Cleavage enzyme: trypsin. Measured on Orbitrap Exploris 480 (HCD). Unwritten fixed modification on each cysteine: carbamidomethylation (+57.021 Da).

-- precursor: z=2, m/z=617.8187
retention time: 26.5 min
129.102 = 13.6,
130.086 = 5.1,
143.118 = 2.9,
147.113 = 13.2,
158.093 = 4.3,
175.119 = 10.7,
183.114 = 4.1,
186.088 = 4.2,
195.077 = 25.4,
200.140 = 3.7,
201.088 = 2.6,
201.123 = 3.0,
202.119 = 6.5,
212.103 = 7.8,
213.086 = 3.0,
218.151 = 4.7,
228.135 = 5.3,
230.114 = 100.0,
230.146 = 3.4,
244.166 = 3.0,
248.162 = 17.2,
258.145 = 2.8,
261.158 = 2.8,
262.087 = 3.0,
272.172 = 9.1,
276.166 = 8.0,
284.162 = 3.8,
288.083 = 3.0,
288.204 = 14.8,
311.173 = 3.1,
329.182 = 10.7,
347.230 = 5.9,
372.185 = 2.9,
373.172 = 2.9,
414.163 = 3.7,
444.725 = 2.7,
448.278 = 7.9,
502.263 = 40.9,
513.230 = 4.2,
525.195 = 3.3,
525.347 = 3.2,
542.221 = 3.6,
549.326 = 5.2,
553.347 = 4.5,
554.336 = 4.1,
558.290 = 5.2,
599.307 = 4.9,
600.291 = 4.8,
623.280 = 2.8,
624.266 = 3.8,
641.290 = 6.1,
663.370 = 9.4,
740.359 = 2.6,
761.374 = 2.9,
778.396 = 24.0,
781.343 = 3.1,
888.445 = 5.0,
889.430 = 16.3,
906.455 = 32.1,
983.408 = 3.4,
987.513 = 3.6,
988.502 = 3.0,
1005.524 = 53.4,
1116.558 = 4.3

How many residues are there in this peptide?
Residues: 11.

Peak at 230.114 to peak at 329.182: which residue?
The observed gap, 99.068, agrees with the residue mass of valine (V), 99.068.

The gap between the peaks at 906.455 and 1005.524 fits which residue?
The distance between the peaks is 99.069, which fits the residue mass of valine (V), 99.068.

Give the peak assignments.
ion	m/z
y1	147.113
y2	248.162
y3	347.230
y4	448.278
y5	549.326
y6	663.370
y7	778.396
y8	906.455
y9	1005.524
b2	230.114
b3	329.182
y1-18	129.102
y1-17	130.086
y7-17	761.374
y8-18	888.445
y8-17	889.430
y8-18(2+)	444.725
y9-18	987.513
y9-17	988.502
y10-17	1116.558
y10-18(2+)	558.290
b2-18	212.103
b2-17	213.086
b3-18	311.173
a2	202.119
internal-TV-18	183.114
internal-QV-28	200.140
internal-TV	201.123
internal-QV	228.135

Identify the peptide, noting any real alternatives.
TQVQDNTTVTK, secure

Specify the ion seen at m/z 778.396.
mz=778.396; ion=y7; description=the last 7 residues (DNTTVTK), charge 1+